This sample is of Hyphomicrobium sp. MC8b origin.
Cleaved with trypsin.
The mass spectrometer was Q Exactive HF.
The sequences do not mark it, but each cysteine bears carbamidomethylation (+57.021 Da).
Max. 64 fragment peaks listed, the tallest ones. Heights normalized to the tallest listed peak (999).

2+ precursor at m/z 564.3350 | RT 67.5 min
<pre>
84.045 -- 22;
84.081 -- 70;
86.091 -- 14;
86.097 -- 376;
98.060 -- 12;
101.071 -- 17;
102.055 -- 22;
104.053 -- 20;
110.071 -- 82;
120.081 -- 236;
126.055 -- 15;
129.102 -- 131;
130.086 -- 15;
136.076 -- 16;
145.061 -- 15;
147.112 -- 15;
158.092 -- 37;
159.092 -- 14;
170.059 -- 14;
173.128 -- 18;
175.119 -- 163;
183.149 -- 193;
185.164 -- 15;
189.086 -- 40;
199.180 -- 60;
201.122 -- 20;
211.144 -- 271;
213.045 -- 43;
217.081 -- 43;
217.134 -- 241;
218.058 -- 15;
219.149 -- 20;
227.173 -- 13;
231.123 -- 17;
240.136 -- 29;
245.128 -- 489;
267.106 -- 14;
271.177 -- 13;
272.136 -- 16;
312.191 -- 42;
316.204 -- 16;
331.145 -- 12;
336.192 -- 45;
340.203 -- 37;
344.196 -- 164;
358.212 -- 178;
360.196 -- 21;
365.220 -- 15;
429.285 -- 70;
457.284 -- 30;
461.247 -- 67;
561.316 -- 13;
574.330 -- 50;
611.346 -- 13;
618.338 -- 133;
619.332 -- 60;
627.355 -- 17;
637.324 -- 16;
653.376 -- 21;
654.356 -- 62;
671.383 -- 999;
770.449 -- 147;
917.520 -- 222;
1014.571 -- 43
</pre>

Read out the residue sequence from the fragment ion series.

Precursor (2+) at m/z 564.3350: neutral mass 1126.655 Da.

y series, read from the C-terminus, beginning at water plus a proton (19.018):
y1 175.119: +156.101 = R
y3 360.196: +185.077 = a gap consistent with A + N, or G + Q
y4 461.247: +101.051 = T
y5 574.330: +113.083 = L/I
y6 671.383: +97.053 = P
y7 770.449: +99.066 = V
y8 917.520: +147.071 = F
y9 1014.571: +97.051 = P
MH+ minus the last y ion: 113.09 = L/I

From a start of one proton (1.007), the b ions read from the N-terminal end:
b2 211.144: +210.137 = a gap consistent with L/I + P
b3 358.212: +147.068 = F
b4 457.284: +99.072 = V

So far the sequence reads LPFVPLT[gap 185.077]R, with masses in place of the unread parts. Mass does not tell L from I, so L stands for either.

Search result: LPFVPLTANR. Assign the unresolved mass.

AN weighs 185.080, for the gap of 185.077.
Total: 1126.650 Da calculated, 1126.655 Da from the precursor.

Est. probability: 0.99
Ions assigned: 671.383 y6, 245.128 int(PF), 86.097 imm L/I, 211.144 b2, 217.134 int(PF-CO), 120.081 imm F, 917.520 y8, 183.149 a2, 358.212 b3, 344.196 int(PFV), 175.119 y1, 770.449 y7, 429.285 a4, 461.247 y4, 654.356 y6-NH3, 574.330 y5, 336.192 y6 2+, 1014.571 y9, 312.191 int(PLT), 340.203 b3-H2O, 158.092 y1-NH3, 457.284 b4, 360.196 y3, 653.376 y6-H2O, 272.136 y2-NH3